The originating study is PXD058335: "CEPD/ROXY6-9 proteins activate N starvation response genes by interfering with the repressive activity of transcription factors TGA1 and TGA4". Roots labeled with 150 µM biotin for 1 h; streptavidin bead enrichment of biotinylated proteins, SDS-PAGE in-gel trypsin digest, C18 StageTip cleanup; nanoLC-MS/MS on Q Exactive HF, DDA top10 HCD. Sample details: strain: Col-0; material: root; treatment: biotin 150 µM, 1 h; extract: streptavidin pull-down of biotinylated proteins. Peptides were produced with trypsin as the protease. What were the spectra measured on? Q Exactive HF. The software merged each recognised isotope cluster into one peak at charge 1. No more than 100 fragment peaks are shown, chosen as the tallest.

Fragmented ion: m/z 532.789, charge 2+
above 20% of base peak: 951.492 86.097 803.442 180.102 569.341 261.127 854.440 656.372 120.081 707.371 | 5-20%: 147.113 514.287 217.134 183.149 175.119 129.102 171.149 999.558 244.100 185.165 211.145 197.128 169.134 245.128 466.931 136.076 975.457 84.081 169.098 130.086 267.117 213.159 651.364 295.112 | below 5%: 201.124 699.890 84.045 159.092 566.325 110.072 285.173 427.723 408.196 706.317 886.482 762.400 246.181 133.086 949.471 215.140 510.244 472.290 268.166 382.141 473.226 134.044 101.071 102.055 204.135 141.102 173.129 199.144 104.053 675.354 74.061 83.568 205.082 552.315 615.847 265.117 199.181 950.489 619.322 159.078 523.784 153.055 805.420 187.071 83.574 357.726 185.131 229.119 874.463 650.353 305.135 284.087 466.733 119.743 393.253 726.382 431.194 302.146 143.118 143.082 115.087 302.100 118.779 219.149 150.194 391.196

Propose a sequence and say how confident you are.
LPFGEQFVK, fairly confident, 90%

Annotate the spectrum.
84.05: E-H2O immonium; 84.08: K-NH3 immonium; 86.10: L/I immonium; 101.07: Q immonium; 102.06: E immonium; 120.08: F immonium; 129.10: y1-H2O; 130.09: y1-NH3; 147.11: y1; 183.15: a2; 211.15: b2; 246.18: y2; 393.25: y3; 427.72: y7 2+; 431.19: internal-PFGE; 523.78: prec-H2O 2+; 650.35: y5; 706.32: internal-PFGEQF; 707.37: y6; 854.44: y7; 951.49: y8

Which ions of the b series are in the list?
b2.

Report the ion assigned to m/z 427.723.
At m/z 427.723 the ion is y7 2+, which denotes the last 7 residues (FGEQFVK), charge 2+.